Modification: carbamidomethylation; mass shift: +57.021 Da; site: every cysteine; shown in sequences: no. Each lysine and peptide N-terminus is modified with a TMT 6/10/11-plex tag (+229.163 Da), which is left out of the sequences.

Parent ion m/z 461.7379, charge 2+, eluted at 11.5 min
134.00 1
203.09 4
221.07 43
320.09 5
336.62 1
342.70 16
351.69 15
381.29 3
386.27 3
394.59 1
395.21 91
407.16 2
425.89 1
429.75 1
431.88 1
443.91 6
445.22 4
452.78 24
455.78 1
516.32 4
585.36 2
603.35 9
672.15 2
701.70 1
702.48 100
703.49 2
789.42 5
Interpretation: SQASVSD 99%
Molecular formula: C34[13C]4H64N9[15N]O16 | Mass error: +0.7 ppm | Cleavages seen: 5 of 6 | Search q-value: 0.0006 | Organism: Homo sapiens | Termini: one end was not made by the enzyme | Stretches of unproven order: S1-Q2
Ions assigned:
134.00: y_1
221.07: y_2
320.09: y_3
445.22: b_2
516.32: b_3
603.35: b_4
702.48: b_5
789.42: b_6
203.09: y_2-H2O
452.78: prec-H2O^2
703.49: b_5 13C

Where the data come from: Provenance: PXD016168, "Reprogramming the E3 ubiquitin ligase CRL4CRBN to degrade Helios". Taxonomy: Homo sapiens. Protease for the digest: trypsin. Tandem mass spectra were obtained on Orbitrap Fusion Lumos by means of CID fragmentation. Low-resolution MS/MS; allow 0.5 m/z on fragment masses.